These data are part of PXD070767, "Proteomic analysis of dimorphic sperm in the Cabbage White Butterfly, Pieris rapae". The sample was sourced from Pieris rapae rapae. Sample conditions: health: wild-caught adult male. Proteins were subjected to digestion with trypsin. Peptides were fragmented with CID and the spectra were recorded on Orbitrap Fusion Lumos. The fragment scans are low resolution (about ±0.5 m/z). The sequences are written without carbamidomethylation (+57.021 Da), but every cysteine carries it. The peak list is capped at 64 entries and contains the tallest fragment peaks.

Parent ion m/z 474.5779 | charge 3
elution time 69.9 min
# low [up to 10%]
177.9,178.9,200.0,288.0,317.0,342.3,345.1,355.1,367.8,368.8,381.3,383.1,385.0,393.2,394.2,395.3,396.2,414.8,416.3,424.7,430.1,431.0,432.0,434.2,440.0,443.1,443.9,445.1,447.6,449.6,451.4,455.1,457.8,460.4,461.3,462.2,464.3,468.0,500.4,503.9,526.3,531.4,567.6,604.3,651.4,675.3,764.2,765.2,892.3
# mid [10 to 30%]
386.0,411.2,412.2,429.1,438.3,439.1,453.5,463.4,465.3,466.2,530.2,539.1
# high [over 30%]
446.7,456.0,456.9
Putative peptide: YDCLVIGAGGAGLR
Confidence: low
Runners-up: YDCLVLGAGGAGLR - low
The sequence fits with Ile and with Leu.
Neutral mass: 1420.712 Da
Peak assignments for the leading candidate:
y2	288.0
y3	345.1
b7^2+ or a3	411.2
y4	416.3
b3	439.1
b8^2+	446.7
y6	530.2
b11^2+	539.1
b6	764.2
b8	892.3